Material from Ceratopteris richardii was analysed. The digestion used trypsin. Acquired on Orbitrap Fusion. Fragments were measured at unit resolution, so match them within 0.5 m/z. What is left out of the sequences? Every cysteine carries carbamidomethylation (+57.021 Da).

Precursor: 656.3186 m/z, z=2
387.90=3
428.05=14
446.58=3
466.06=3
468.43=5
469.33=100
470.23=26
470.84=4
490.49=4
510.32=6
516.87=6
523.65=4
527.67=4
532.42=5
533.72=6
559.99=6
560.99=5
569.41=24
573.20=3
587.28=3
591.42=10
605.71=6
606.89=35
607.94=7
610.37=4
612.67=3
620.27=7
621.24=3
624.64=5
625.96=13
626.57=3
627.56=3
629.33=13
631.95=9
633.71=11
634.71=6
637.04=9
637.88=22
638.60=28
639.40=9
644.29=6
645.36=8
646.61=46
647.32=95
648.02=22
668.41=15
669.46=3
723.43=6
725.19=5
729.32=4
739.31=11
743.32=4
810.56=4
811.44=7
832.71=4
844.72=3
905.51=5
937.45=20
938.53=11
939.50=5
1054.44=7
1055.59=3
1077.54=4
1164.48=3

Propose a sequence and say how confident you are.
1. EQDEAAVVSHAR (0.99)

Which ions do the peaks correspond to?
p-H2O(2+) 647.32
y(5) 569.41
y(6) 668.41
y(7) 739.31
y(10) 1054.44
b(6) 644.29
b(7) 743.32
y(8) 810.56
b(5) 573.20
y(10) isotope 1055.59
y(6) isotope 669.46
y(11)-H2O 1164.48

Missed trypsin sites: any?
No missed sites.